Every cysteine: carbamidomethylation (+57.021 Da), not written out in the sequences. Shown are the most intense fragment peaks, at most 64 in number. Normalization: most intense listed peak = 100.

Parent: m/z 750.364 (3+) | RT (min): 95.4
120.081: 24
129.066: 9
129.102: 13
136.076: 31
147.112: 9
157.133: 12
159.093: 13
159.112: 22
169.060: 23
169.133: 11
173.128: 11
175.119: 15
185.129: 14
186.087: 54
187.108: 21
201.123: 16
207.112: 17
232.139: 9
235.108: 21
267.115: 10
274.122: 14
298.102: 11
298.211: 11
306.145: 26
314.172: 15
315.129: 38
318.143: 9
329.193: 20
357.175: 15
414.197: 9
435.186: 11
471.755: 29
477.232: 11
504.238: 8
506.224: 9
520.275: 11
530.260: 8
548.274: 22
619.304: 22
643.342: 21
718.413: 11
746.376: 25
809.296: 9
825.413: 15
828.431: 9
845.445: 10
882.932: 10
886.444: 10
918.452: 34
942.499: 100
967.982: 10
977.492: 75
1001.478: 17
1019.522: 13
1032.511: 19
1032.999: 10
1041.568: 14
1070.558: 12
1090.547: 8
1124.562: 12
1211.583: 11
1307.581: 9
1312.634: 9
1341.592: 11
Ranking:
  GQEVADTGAPIM(ox)VPVGNETLGR with a sodium ion in place of a proton (+21.982 Da); the site is not settled | low
Peak identities:
120.081: 24 (unassigned)
129.066: 9 (unassigned)
129.102: 13 (unassigned)
136.076: 31 (unassigned)
147.112: 9 (unassigned)
157.133: 12 (unassigned)
159.093: 13 (unassigned)
159.112: 22 (unassigned)
169.060: 23 (b2-17)
169.133: 11 (unassigned)
173.128: 11 (unassigned)
175.119: 15 (y1)
185.129: 14 (unassigned)
186.087: 54 (b2)
187.108: 21 (unassigned)
201.123: 16 (unassigned)
207.112: 17 (unassigned)
232.139: 9 (y2)
235.108: 21 (unassigned)
267.115: 10 (unassigned)
274.122: 14 (unassigned)
298.102: 11 (b3-17)
298.211: 11 (unassigned)
306.145: 26 (unassigned)
314.172: 15 (unassigned)
315.129: 38 (b3)
318.143: 9 (unassigned)
329.193: 20 (unassigned)
357.175: 15 (int(QEV))
414.197: 9 (b4)
435.186: 11 (unassigned)
471.755: 29 (y9^2)
477.232: 11 (unassigned)
504.238: 8 (unassigned)
506.224: 9 (unassigned)
520.275: 11 (unassigned)
530.260: 8 (unassigned)
548.274: 22 (unassigned)
619.304: 22 (unassigned)
643.342: 21 (unassigned)
718.413: 11 (unassigned)
746.376: 25 (y7)
809.296: 9 (unassigned)
825.413: 15 (unassigned)
828.431: 9 (unassigned)
845.445: 10 (y8)
882.932: 10 (y17^2)
886.444: 10 (y18-64^2)
918.452: 34 (y18^2)
942.499: 100 (y9)
967.982: 10 (y19^2)
977.492: 75 (unassigned)
1001.478: 17 (unassigned)
1019.522: 13 (unassigned)
1032.511: 19 (y20^2)
1032.999: 10 (unassigned)
1041.568: 14 (y10)
1070.558: 12 (unassigned)
1090.547: 8 (unassigned)
1124.562: 12 (unassigned)
1211.583: 11 (unassigned)
1307.581: 9 (b13)
1312.634: 9 (unassigned)
1341.592: 11 (unassigned)

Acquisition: The protease used was trypsin. Mass spectrometer Orbitrap Exploris 480, fragmentation HCD.